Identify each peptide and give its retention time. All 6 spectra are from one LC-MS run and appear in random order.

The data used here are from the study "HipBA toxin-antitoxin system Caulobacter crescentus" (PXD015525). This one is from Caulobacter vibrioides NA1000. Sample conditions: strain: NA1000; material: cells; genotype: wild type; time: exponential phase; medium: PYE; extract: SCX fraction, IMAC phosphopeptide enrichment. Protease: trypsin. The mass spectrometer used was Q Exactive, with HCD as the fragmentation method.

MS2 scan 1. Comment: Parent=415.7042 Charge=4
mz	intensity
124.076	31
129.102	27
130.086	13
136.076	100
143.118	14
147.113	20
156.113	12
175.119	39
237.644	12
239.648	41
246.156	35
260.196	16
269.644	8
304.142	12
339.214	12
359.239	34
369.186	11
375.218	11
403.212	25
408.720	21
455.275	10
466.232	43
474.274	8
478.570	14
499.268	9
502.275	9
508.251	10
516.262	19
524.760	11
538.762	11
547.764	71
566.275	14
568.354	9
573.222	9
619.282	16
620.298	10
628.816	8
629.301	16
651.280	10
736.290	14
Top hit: M[Oxidation]RVYYDRDADLAR
How sure: 0.99
What each peak is: Imm-Y (136.076) | y1 (175.119) | y2 (246.156) | b2 (304.142) | b3-64 (339.214) | y3 (359.239) | a3 (375.218) | b3 (403.212) | y7^2 (408.720) | y8^2 (466.232) | b4-64 (502.275) | y9-18^2 (538.762) | y9^2 (547.764) | b4 (566.275) | y10^2 (629.301) | b10^2 (651.280)
Eluted at 15.5 min

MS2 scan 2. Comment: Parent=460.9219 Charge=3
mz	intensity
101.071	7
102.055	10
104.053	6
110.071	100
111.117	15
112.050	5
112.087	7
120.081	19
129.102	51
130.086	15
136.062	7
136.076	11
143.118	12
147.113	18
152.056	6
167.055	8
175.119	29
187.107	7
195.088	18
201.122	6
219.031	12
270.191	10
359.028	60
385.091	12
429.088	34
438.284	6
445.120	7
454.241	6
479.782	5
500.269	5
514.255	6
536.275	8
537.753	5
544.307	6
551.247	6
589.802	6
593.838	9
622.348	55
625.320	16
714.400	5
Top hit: HGVEQVTIWRR
How sure: 0.99
What each peak is: Imm-Q (101.071) | Imm-E (102.055) | Imm-H (110.071) | Imm-R-17 (112.087) | y1 (175.119) | b2 (195.088) | y7^2 (479.782) | y3-17 (500.269) | y8^2 (544.307) | y9^2 (593.838) | y10^2 (622.348) | y5-17 (714.400)
Eluted at 18.0 min

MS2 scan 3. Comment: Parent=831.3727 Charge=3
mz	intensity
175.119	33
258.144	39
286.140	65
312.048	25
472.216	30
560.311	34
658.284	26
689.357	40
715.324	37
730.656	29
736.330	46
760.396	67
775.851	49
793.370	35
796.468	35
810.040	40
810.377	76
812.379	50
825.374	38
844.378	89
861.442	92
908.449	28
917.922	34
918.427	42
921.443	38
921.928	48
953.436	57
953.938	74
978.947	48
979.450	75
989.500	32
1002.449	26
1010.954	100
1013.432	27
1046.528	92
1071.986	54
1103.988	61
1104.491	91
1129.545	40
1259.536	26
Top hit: DGLWDAFHGYHM[Oxidation]GQTAENIASR
How sure: 0.99
What each peak is: y1 (175.119) | a3 (258.144) | b3 (286.140) | b4 (472.216) | y5 (560.311) | b6 (658.284) | y6 (689.357) | y19^3 (736.330) | y7 (760.396) | y14^2 (775.851) | precursor-64^3 (810.040) | precursor-64^3 iso1 (810.377) | y15-64^2 (812.379) | precursor-18^3 (825.374) | y15^2 (844.378) | y8 (861.442) | y16^2 (917.922) | y16^2 iso1 (918.427) | y17-64^2 (921.443) | y17^2 (953.436) | y17^2 iso1 (953.938) | y18-64^2 (978.947) | y18-64^2 iso1 (979.450) | y9 (989.500) | y18-17^2 (1002.449) | y18^2 (1010.954) | y10 (1046.528) | y19-64^2 (1071.986) | y19^2 (1103.988) | y19^2 iso1 (1104.491)
Eluted at 25.1 min

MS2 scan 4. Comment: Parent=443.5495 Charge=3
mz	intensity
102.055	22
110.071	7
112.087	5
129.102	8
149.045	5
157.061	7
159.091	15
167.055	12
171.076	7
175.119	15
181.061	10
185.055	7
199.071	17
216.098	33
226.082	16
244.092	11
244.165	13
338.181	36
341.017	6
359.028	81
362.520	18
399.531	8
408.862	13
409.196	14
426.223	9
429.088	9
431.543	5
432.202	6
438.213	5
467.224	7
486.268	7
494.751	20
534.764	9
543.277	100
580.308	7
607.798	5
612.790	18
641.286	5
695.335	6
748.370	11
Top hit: NEPHRDIEYR
How sure: 0.99
What each peak is: Imm-E (102.055) | Imm-H (110.071) | Imm-R-17 (112.087) | y1 (175.119) | a2 (216.098) | b2-18 (226.082) | b2 (244.092) | y2 (338.181) | y8^3 (362.520) | internal-HRD (409.196) | y6^2 (426.223) | y3 (467.224) | y7^2 (494.751) | y8-17^2 (534.764) | y8^2 (543.277) | y4 (580.308) | y9^2 (607.798) | y5 (695.335) | internal-PHRDIE (748.370)
Eluted at 11.2 min

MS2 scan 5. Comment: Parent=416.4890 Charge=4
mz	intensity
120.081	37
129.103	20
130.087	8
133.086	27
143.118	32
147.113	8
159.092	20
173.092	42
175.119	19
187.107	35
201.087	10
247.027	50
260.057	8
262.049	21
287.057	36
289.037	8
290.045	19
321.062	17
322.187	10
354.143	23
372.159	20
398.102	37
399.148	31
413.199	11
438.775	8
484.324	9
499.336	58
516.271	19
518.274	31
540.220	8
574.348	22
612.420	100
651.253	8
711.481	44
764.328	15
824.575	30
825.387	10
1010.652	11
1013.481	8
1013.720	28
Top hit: VAETDHWLVLVRPK
How sure: 0.99
What each peak is: y1-18 (129.103) | y1-17 (130.087) | a2 (143.118) | y1 (147.113) | Imm-W (159.092) | internal-TDH (354.143) | y4 (499.336) | internal-TDHW (540.220) | y5 (612.420) | y7 (824.575) | y8 (1010.652)
Eluted at 24.0 min

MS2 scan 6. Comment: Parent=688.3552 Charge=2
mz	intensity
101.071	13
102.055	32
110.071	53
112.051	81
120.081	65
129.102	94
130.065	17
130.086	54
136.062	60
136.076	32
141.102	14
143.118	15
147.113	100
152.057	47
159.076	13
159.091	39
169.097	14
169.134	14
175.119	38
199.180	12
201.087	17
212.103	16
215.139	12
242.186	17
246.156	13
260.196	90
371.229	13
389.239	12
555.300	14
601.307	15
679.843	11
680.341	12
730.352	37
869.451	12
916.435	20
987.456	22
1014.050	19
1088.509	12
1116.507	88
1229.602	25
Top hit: RAPFEEWAELK
How sure: 0.99
What each peak is: Imm-E (102.055) | Imm-F (120.081) | y1-18 (129.102) | y1-17 (130.086) | internal-AP-28 (141.102) | y1 (147.113) | Imm-W (159.091) | internal-AP (169.097) | internal-AE (201.087) | y2-18 (242.186) | y2 (260.196) | y3-18 (371.229) | y3 (389.239) | b5 (601.307) | precursor-17^2 (679.843) | precursor-17^2 iso1 (680.341) | b6 (730.352) | b7 (916.435) | b8 (987.456) | a9 (1088.509) | b9 (1116.507) | b10 (1229.602)
Eluted at 25.0 min